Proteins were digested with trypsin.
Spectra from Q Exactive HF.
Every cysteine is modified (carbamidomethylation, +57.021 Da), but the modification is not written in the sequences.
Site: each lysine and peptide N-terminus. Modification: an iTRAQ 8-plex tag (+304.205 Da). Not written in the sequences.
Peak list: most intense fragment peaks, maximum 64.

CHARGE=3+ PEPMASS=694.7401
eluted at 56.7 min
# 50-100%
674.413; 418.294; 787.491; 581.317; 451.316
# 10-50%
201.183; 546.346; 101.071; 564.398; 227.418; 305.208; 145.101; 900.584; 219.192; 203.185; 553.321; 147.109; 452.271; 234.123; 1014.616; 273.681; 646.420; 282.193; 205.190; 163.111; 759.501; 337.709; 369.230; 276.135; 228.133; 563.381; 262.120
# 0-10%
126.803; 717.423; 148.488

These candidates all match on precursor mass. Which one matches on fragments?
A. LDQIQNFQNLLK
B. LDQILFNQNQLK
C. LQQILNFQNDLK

The answer is C. Tally of matched b and y ions: 3 for A, 3 for B and 8 for C.

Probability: 99%
Peak identities: 101.071 [imm. Q] | 228.133 [LN internal] | 305.208 [whole tag] | 418.294 [b1] | 451.316 [y1] | 546.346 [b2] | 564.398 [y2] | 646.420 [a3] | 674.413 [b3] | 759.501 [a4] | 787.491 [b4] | 900.584 [b5] | 1014.616 [b6]